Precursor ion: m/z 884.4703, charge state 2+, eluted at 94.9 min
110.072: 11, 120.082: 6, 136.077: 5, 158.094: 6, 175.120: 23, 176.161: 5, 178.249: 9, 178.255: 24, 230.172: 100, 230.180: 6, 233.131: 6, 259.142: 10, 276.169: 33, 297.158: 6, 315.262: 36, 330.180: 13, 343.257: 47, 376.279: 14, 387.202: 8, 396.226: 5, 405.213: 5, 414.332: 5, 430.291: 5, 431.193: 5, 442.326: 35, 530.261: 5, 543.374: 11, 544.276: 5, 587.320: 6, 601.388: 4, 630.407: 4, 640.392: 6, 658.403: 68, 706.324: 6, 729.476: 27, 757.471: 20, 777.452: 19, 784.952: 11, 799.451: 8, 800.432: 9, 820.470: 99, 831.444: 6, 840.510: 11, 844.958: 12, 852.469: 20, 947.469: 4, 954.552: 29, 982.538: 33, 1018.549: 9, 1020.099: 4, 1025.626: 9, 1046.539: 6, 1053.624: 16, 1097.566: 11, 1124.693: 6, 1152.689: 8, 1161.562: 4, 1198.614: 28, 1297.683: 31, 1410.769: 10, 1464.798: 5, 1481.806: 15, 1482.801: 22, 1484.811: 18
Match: [TMT6plex]-LVTDVM[Oxidation]NVVM[Oxidation]ETR (secure)
Elemental formula: C71[13C]4H131N18[15N]O25S2; Calculated mass: 1766.9109 Da; Mass error: +8.5 ppm; Share of listed intensity explained: 54%; Bonds covered: 9 of 12; Protein match: GTP diphosphokinase (Dhaf_3609, B8FQT9); Location: 660-672; Organism: Desulfitobacterium hafniense; Stretches of unproven order: M6-N7, V8-M10
Interpreted peaks:
158.094,y1-NH3
175.120,y1
230.172,intact tag
259.142,y2-NH3
276.169,y2
315.262,a1
343.257,b1
387.202,y3-H2O
405.213,y3
414.332,a2
442.326,b2
543.374,b3
587.320,y5-CH4SO
630.407,a4
640.392,b4-H2O
658.403,b4
729.476,a5
757.471,b5
800.432,y7-CH4SO
840.510,b6-CH4SO
852.469,p-CH4SO^2
947.469,y8-CH4SO
954.552,b7-CH4SO
1018.549,b7
1046.539,y9-CH4SO
1053.624,b8-CH4SO
1152.689,b9-CH4SO
1161.562,y10-CH4SO

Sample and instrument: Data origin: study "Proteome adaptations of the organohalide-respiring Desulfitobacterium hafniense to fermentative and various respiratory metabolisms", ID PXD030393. Organism: Desulfitobacterium hafniense DCB-2. Sample details: strain: DCB-2; material: cells; extract: OFF-Gel peptide fraction; fraction: 01. Proteins were cut into peptides with trypsin. Tandem mass spectra were obtained on Orbitrap Fusion Lumos by means of HCD fragmentation.